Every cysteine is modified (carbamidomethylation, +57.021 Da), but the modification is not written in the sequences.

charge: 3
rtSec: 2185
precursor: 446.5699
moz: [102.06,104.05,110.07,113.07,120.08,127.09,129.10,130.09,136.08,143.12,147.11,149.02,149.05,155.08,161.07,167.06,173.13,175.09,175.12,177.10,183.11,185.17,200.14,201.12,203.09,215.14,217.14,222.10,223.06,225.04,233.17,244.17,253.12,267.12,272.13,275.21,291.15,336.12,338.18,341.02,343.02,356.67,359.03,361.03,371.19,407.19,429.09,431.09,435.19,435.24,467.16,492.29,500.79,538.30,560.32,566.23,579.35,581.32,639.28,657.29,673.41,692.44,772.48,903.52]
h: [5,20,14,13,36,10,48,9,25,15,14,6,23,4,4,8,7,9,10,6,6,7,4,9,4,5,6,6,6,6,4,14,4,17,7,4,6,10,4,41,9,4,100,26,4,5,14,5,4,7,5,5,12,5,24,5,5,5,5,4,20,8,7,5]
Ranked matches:
* MYGDVVLGMKPK - 99%
PTMs: none; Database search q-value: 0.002; Measured neutral mass: 1336.688 Da; Order taken from the database: M1-D4, G8-K10
Peak assignments: 147.11: y1+ | 244.17: y2+ | 560.32: y5+ | 673.41: y6+ | 772.48: y7+ | 467.16: b4+ | 566.23: b5+ | 129.10: y1-H2O+ | 130.09: y1-NH3+ | 267.12: a2+ | 272.13: internal GDV | 336.12: internal YGD | 371.19: internal GDVV | 435.19: internal YGDV | 104.05: immonium M | 136.08: immonium Y

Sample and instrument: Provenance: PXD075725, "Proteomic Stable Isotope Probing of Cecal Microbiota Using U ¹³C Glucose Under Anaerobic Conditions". Experimental condition: organism: mouse cecal microbiota; treatment: 100% U-13C glucose labelling; medium: deoxygenated M9 medium with 0.3 g/L sodium thioglycolate; setting: anaerobic incubation. Cleaved with trypsin. Fragmentation by HCD; spectra measured on Orbitrap Fusion Lumos.